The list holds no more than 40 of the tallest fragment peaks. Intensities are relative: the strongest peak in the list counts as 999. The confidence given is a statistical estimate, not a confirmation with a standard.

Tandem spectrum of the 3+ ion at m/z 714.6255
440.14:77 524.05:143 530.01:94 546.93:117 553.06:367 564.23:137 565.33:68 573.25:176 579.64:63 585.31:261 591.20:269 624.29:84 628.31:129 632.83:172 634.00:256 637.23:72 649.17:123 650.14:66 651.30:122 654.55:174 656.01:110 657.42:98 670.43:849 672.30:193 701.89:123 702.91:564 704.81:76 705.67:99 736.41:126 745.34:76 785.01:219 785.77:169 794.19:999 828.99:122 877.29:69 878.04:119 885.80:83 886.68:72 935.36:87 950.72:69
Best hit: GSEDS[+79.9663]PPKHSSNHESHSSR (prob. 95%)
Modified residues: phosphorylation on S5
Formula: C81H125N30O37P
Precursor error: -0.6 ppm
Intensity explained: 39%
Backbone bonds with an ion: 7 of 18
Species: Mus musculus
Ion assignments: 794.19 y14++, 553.06 b15+++, 585.31 y15+++, 573.25 y5, 632.83 y11++, 564.23 y10++, 736.41 b14-H3PO4++ or y13-H2O++, 828.99 b15++, 878.04 b8, 935.36 b18-H3PO4++ or y16++, 885.80 y16-H3PO4++, 745.34 y13++, 950.72 y17-H3PO4++, 877.29 y15++

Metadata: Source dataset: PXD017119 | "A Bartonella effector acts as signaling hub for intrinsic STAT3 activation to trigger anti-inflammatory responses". The sample is from Mus musculus. Conditions of this sample: strain: JAWS II; extract: TiO2 phosphopeptide enrichment. Recorded on LTQ Orbitrap Elite. Low-resolution MS/MS; allow 0.5 m/z on fragment masses.